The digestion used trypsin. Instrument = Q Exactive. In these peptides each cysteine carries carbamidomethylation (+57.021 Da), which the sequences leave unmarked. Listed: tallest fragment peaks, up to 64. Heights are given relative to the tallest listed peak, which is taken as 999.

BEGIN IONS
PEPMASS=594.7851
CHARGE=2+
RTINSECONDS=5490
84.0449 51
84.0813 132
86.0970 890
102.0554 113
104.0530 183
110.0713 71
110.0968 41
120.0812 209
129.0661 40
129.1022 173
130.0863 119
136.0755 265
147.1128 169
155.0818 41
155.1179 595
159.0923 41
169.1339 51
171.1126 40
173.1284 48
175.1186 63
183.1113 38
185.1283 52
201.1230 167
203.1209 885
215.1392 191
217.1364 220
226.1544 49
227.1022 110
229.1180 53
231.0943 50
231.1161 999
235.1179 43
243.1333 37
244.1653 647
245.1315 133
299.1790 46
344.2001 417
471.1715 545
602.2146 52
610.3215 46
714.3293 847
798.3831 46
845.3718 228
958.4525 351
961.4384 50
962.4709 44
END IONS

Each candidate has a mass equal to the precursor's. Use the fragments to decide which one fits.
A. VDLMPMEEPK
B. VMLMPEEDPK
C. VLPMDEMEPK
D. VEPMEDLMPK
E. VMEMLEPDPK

B: VMLMPEEDPK.

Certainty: firm
Peak annotations: 84.04 imm E-H2O, 84.08 imm K-NH3, 86.10 imm L/I, 102.06 imm E, 104.05 imm M, 129.10 y(1)-H2O, 130.09 y(1)-NH3, 147.11 y(1), 203.12 a(2), 217.14 int ML-CO, 226.15 y(2)-H2O, 227.10 int PE, 231.12 b(2), 244.17 y(2), 245.13 int ML, 344.20 b(3), 471.17 int PEED, 714.33 y(6), 845.37 y(7), 958.45 y(8)